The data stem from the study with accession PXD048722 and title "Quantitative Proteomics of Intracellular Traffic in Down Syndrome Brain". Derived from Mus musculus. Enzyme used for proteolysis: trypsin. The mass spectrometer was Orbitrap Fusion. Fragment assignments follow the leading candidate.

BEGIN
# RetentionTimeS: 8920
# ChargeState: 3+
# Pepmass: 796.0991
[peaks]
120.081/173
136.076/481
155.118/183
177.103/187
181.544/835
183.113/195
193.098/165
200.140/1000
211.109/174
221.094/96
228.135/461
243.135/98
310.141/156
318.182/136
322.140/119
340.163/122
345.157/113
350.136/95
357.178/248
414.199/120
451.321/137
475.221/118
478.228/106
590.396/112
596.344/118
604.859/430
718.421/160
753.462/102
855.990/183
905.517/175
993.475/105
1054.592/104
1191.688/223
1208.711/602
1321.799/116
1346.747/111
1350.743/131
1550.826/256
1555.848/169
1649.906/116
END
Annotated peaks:
y1 +K(tmtpro)	451.321
y7	1208.711
y7²⁺	604.859
y8 +L	1321.799
y9²⁺ +N	718.421
y12²⁺ +GFA	855.990
y13²⁺ +V	905.517
b2 +NL	228.135
b3 +E	357.178
b4 +G	414.199
y2-NH3	590.396
y3-NH3	753.462
y7-NH3	1191.688
y7-NH3²⁺	596.344
b2-NH3	211.109
a2	200.140
GY-CO internal	193.098
GY internal	221.094
LE internal	243.135
PNQ internal	340.163
EGY internal	350.136
F immonium	120.081
Y immonium	136.076
Hits:
- NLEGYVGFANLPNQVYRK(tmtpro) (99%)
Modified residues: a TMTpro tag on K18; Elemental formula: C103[13C]7H169N27[15N]2O30; Matched intensity: 64%; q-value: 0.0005; Protein match: Septin-7 (Septin7, O55131); Protein's organism: Mus musculus; Observed mass: 2385.275 Da